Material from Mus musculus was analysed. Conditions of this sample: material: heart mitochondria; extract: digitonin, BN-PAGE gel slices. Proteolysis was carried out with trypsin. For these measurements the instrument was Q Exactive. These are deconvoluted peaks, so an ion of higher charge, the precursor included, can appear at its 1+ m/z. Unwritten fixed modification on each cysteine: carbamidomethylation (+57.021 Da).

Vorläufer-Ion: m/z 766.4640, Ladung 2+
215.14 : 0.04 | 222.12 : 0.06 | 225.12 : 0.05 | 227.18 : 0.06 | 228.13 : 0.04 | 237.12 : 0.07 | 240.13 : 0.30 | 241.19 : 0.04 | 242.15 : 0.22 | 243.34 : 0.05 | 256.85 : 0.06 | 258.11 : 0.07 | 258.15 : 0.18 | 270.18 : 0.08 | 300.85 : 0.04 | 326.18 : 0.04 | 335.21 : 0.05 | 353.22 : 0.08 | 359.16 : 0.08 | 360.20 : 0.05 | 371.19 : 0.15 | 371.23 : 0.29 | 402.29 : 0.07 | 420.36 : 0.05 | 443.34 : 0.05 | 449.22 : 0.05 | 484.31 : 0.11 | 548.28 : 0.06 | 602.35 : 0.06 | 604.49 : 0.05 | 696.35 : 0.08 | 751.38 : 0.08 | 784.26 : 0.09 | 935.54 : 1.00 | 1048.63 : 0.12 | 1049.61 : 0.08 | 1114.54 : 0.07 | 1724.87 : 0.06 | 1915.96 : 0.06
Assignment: EKLILPHVDVQLK (probable)
PTMs: none; Matched intensity: 61%; Backbone bonds with an ion: 5 of 12; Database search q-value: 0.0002
Peak annotations: 935.54: y8 | 240.13: b2-H2O | 371.23: b3 | 242.15: internal QL | 258.15: b2 | 1048.63: y9 | 484.31: b4 | 353.22: b3-H2O | 602.35: y5 | 548.28: internal PHVDV | 227.18: internal LI | 449.22: internal PHVD | 228.13: internal VQ